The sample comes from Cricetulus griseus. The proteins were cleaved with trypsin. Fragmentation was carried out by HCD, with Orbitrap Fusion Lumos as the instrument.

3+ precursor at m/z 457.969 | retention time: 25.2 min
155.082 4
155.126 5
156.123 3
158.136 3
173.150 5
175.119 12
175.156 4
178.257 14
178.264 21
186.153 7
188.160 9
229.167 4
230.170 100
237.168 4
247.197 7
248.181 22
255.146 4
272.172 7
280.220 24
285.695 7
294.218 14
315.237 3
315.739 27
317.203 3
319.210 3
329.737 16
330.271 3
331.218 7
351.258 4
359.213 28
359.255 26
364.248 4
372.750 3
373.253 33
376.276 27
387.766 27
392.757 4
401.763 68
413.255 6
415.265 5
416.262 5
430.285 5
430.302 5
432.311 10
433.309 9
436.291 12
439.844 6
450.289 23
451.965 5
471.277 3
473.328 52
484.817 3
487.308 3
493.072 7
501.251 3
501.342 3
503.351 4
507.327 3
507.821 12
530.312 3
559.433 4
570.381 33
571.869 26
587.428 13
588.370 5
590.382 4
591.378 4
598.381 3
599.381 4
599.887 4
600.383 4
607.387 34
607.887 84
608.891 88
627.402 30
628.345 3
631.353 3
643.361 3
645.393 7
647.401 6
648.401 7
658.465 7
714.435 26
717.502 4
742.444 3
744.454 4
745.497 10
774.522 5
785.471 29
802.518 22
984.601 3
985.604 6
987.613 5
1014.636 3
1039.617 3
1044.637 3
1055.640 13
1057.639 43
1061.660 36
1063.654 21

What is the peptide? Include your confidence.
1. (+229.16)-K(+229.16)ASGPPK(+229.16)	very strong, 99%

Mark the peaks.
intact tag	230.170
b4++	401.763
y2+	473.328
b3++	373.253
y3+	570.381
y4+	627.402
y6+	785.471
y1+	376.276
y5+	714.435
b5++	450.289
b4+	802.518
b2++	329.737
b1++	294.218
b1+	587.428
b3+	745.497
y3++	285.695
b2+	658.465
a4+	774.522
precursor-H2O+++	451.965
a1+	559.433
b3-H2O++	364.248
b4-H2O++	392.757
y2++	237.168
a3+	717.502

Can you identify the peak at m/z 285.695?
m/z 285.695 is assigned as y3++, that is, the last 3 residues (PPK), charge 2+.

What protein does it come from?
Sodium/potassium-transporting ATPase subunit beta-1 (I79_016160, G3HYL9), residues 189 to 195; the same sequence is also encoded elsewhere (other genes: 3).

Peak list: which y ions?
y1, y2, y3, y4, y5 and y6.

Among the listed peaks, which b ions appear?
b1, b2, b3, b4 and b5.